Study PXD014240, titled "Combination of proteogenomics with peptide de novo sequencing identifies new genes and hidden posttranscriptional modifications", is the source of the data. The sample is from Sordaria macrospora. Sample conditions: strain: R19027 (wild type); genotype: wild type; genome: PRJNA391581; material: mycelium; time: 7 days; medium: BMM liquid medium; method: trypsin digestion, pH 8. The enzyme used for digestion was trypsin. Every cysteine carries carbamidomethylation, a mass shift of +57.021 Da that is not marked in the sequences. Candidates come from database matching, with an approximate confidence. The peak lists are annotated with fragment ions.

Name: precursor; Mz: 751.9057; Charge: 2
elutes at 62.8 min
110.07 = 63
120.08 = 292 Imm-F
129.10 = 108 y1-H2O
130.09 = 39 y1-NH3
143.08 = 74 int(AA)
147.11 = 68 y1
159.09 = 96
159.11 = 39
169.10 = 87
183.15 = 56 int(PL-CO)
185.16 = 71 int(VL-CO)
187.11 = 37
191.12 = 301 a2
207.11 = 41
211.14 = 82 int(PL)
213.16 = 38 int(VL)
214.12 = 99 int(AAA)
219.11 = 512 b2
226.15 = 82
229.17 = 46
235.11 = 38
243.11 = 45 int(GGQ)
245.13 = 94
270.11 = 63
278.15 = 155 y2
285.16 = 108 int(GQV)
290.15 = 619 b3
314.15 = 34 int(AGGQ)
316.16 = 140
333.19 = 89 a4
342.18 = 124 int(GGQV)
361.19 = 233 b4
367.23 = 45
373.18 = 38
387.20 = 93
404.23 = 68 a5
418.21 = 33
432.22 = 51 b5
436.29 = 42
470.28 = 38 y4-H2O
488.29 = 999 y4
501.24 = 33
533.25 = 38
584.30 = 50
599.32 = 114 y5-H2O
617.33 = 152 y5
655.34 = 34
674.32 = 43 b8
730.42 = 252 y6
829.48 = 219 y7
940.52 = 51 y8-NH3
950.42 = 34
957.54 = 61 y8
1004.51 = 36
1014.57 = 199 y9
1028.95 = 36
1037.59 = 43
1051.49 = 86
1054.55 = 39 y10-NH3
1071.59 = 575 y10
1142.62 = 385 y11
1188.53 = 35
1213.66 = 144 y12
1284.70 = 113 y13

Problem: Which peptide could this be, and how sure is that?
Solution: AFAAAGGQVLEPLMK
ID confidence: 99%